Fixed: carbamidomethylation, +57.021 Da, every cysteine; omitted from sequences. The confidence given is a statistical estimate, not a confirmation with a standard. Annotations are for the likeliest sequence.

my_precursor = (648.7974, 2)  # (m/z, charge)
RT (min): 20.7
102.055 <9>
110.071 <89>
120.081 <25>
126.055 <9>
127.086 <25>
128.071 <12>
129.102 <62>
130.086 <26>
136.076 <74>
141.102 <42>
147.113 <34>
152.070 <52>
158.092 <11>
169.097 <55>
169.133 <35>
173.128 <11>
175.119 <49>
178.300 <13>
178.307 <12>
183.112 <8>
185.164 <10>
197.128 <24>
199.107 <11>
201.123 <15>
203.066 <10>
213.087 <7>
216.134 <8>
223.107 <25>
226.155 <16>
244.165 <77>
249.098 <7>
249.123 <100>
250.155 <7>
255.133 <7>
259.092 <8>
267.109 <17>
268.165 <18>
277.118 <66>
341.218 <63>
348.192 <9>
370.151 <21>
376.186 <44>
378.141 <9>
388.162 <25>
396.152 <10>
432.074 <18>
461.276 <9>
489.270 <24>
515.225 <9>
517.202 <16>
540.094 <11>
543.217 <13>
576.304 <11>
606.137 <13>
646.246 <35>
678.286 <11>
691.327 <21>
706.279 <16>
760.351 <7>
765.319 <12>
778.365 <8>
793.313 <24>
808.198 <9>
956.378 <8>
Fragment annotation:
- y1, 147.113
- y2, 244.165
- y3, 341.218
- b3, 388.162
- b4, 517.202
- b5, 646.246
- b6, 793.313
- b7, 956.378
- y1-H2O, 129.102
- y1-NH3, 130.086
- y2-H2O, 226.155
- b3-H2O, 370.151
- a2, 223.107
- a6, 765.319
- HEE-H2O internal, 378.141
- HEE internal, 396.152
- HEEF internal, 543.217
- immonium E, 102.055
- immonium H, 110.071
- immonium F, 120.081
- immonium Y, 136.076
Match: SYHEEFYPPK, near certain
Modified residues: none; Elemental formula: C62H81N13O18; Theoretical neutral mass: 1295.5823 Da; Error: -1.5 ppm; Matched intensity: 44%; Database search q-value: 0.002; Protein match: Adenylate kinase (O3P69_016617, A0AAW0SYH5); Organism: Scylla paramamosain; Observed mass: 1295.580 Da; Stretches of unproven order: S1-H3

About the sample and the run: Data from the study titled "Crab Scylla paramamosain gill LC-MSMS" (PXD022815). The biological source of the sample is Scylla paramamosain. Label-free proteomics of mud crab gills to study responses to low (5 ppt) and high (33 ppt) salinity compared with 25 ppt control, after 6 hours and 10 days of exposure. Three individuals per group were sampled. The proteins had been digested by trypsin. Recorded with HCD fragmentation (instrument: Orbitrap Fusion Lumos).